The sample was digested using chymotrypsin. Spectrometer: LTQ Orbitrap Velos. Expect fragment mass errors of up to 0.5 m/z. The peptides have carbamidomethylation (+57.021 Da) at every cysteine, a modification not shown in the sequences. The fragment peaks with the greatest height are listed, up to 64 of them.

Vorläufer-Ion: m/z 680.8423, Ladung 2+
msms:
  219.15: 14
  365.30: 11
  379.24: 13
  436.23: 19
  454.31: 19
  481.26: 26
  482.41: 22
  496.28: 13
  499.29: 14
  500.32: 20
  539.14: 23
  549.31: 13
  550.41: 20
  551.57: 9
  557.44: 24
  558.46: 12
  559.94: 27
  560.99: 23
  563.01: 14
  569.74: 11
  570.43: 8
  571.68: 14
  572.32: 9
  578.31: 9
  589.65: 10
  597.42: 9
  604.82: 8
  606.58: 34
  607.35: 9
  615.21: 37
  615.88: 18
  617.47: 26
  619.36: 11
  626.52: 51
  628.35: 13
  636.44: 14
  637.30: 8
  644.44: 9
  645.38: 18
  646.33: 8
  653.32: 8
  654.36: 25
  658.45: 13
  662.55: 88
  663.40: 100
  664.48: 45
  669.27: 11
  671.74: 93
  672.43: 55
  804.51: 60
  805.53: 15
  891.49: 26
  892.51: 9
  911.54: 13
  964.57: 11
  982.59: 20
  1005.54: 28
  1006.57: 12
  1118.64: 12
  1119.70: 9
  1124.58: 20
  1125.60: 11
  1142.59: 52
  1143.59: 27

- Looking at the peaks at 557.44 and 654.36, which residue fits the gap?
  It works out to 96.92, which fits proline (P) (residue mass 97.05).

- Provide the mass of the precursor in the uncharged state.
  It is 1359.670 Da, since (m/z − 1.00728) × 2 gives that value.

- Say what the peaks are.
  - y2, 219.15
- y3, 379.24
- y5, 578.31
- y7, 804.51
- y8, 891.49
- y9, 1005.54
- y10, 1118.64
- y10^2+, 559.94
- b5, 557.44
- b6, 654.36
- b8, 911.54
- b9, 982.59
- b10, 1142.59
- b6-18, 636.44
- b9-18, 964.57
- b10-18, 1124.58
- p-18^2+, 671.74
- b5 iso1, 558.46
- y7 iso1, 805.53
- y8 iso1, 892.51
- y9 iso1, 1006.57
- y10 iso1, 1119.70
- b10 iso1, 1143.59

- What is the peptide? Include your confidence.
  EILNSPEKACSL
Posterior probability: 99%
Lower-ranked matches: none

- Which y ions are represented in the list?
  y2, y3, y5, y7, y8, y9 and y10.

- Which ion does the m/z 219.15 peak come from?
  The ion at m/z 219.15 is y2, corresponding to the last 2 residues (SL), charge 1+.